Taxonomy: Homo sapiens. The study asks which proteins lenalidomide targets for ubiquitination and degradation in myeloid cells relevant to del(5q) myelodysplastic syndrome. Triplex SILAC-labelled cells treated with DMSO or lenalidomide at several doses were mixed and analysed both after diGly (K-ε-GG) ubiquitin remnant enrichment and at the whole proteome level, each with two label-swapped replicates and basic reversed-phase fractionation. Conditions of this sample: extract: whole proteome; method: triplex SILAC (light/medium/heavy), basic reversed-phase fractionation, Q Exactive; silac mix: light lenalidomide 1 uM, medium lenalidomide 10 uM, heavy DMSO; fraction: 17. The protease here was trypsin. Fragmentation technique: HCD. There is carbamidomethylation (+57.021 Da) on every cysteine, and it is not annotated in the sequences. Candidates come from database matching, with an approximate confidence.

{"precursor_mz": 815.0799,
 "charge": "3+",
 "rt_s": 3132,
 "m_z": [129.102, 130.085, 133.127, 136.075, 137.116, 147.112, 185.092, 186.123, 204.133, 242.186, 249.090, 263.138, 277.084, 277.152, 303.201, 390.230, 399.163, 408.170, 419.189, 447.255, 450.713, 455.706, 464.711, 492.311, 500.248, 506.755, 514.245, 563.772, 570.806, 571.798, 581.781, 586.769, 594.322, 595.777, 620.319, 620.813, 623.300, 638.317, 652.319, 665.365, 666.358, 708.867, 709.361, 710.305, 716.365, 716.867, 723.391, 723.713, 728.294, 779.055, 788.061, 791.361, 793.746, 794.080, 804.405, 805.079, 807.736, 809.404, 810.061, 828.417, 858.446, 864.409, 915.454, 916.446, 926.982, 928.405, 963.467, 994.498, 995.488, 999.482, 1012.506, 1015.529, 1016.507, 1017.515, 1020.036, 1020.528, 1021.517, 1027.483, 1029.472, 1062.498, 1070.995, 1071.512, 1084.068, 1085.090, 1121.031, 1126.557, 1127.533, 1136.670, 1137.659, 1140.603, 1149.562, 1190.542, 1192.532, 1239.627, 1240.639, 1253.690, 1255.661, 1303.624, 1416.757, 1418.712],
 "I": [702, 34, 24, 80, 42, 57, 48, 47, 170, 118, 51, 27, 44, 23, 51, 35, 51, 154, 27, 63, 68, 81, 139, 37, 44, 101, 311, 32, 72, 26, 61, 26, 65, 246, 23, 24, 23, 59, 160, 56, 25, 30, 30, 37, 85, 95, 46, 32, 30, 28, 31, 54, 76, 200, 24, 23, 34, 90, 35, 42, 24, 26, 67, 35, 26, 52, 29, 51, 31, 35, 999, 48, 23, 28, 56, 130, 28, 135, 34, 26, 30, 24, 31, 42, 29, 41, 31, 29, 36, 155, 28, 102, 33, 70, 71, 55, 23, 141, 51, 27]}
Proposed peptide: M(ox)EKGEHSIVYLKPSYAFGSVGK, 0.99
Modified residues: oxidation on M1 | Intensity explained: 78% | Backbone bonds with an ion: 18 of 21 | From protein: Peptidyl-prolyl cis-trans isomerase FKBP4 (FKBP4, Q02790) | Taxon: Homo sapiens
Ion assignments: y1 147.11 | y2 204.13 | y3 303.20 | y4 390.23 | y5 447.26 | y6 594.32 | y7 665.37 | y8 828.42 | y9 915.45 | y10 1012.51 | y10++ 506.76 | y11 1140.60 | y11++ 570.81 | y12 1253.69 | y13 1416.76 | y13++ 708.87 | y19++ 1020.04 | y20++ 1084.07 | b2 277.08 | b6 728.29 | b7++ 408.17 | b8 928.41 | b8++ 464.71 | b9 1027.48 | b9++ 514.25 | b10 1190.54 | b10++ 595.78 | b11 1303.62 | b11++ 652.32 | b12++ 716.37 | y1-H2O 129.10 | y1-NH3 130.09 | y2-H2O 186.12 | y10-H2O 994.50 | y10-NH3 995.49 | b7-H2O++ 399.16 | b8-H2O++ 455.71 | b10-H2O++ 586.77 | b11-CH4SO 1239.63 | b16-H2O++ 916.45 | b19-NH3++ 1062.50 | a2 249.09 | a9 999.48 | parent-CH4SO+++ 793.75 | parent-NH3+++ 809.40 | internal-PS 185.09 | internal-LK 242.19 | internal-VY 263.14 | internal-YL 277.15 | internal-PSYA 419.19 | Y immonium 136.08 | b12++ isotope 716.87 | parent-CH4SO+++ isotope 794.08 | b11-CH4SO isotope 1240.64